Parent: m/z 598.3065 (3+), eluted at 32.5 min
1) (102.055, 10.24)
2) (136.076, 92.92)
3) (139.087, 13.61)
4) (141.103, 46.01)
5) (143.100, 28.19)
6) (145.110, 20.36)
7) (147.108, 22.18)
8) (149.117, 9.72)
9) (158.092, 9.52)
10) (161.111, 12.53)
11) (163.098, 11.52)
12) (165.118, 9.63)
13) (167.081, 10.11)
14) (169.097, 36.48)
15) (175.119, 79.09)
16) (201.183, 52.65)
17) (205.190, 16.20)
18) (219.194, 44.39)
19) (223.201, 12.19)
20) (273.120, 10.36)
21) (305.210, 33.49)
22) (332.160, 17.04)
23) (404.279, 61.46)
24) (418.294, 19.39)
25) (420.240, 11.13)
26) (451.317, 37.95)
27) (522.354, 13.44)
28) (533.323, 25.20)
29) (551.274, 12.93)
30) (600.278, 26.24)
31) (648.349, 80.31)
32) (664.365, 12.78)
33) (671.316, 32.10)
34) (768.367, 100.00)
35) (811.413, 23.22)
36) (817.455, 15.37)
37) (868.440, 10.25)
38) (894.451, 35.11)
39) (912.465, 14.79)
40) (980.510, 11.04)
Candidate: [iTRAQ8plex]-VEDYTLPAYFDR
Certainty: high
Modifications: an iTRAQ 8-plex tag on the N-terminus
Precursor error: -0.5 ppm
Backbone bonds with an ion: 9 of 11
Observed mass: 1791.898 Da
Residues the ladder does not order: Y9-D11
Peak labels: 175.119 [y1], 600.278 [y4], 671.316 [y5], 768.367 [y6], 404.279 [b1], 533.323 [b2], 648.349 [b3], 811.413 [b4], 912.465 [b5], 158.092 [y1-NH3], 273.120 [y2-NH3], 894.451 [b5-H2O], 141.103 [internal PA-CO], 169.097 [internal PA], 332.160 [internal PAY], 102.055 [imm(E)], 136.076 [imm(Y)], 305.210 [intact tag]

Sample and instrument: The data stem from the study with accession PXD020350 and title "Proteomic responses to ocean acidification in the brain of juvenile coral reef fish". Species of origin: Acanthochromis polyacanthus. The sample: material: whole brain; time: juvenile, 5 weeks old; extract: protein, tryptic peptides, SCX fractionated; mixed channels: control and elevated CO2 (short-term, long-term, inter-generational) for sensitive and tolerant parental phenotypes. Proteins were digested with trypsin. Measured on Q Exactive HF.